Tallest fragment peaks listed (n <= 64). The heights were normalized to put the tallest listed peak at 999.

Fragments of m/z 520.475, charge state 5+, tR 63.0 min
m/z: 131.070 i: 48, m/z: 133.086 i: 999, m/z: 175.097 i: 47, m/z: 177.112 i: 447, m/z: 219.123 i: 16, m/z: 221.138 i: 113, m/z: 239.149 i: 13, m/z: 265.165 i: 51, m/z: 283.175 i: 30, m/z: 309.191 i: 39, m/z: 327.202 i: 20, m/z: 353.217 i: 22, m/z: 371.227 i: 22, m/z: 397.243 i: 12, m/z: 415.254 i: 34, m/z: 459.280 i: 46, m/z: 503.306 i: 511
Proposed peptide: DPNEINEIANTNSRQNIRKMIK [possible]
Observed mass: 2597.339 Da
Fragment annotation: none

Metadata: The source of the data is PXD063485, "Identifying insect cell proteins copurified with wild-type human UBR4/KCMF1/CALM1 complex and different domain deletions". The biological material was derived from Trichoplusia ni. Sample conditions: strain: High Five cells; material: purified recombinant human UBR4/KCMF1/CALM1 complex with copurified insect proteins; extract: HisTrap affinity and size-exclusion purification. Digestion of the proteins employed Asp-N. Mass spectrometer: Orbitrap Exploris 480. Fragmentation method: HCD.